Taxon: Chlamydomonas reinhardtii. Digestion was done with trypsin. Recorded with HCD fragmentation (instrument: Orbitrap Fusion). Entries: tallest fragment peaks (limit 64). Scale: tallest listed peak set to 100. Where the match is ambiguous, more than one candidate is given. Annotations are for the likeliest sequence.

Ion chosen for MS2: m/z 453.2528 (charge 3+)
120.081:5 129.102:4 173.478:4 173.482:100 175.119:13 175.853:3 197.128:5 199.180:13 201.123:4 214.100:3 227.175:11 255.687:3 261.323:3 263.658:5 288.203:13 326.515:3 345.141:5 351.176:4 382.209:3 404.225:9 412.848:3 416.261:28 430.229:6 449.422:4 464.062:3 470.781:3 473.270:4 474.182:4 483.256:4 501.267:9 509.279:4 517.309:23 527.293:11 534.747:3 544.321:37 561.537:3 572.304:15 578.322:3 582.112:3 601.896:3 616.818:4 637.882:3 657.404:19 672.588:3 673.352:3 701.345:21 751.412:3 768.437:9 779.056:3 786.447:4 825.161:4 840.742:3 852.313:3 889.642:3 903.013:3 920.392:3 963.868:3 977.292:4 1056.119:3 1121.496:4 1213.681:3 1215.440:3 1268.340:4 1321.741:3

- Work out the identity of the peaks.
  - y1 +R, 175.119
- y2 +L, 288.203
- y3 +Q, 416.261
- y4 +Q, 544.321
- y5 +L, 657.404
- y6 +E, 786.447
- b4, 430.229
- b5 +A, 501.267
- b6 +A, 572.304
- b7 +E, 701.345
- b7²⁺, 351.176
- y4-NH3, 527.293
- y6-H2O, 768.437
- b5-H2O, 483.256
- a5, 473.270
- a7, 673.352
- SDAA internal, 345.141

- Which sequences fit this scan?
  KVSDAAELQQLR
Probability correct: 99%

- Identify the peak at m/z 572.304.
  The peak at m/z 572.304 is the ion b6, which here means the first 6 residues (KVSDAA), charge 1+.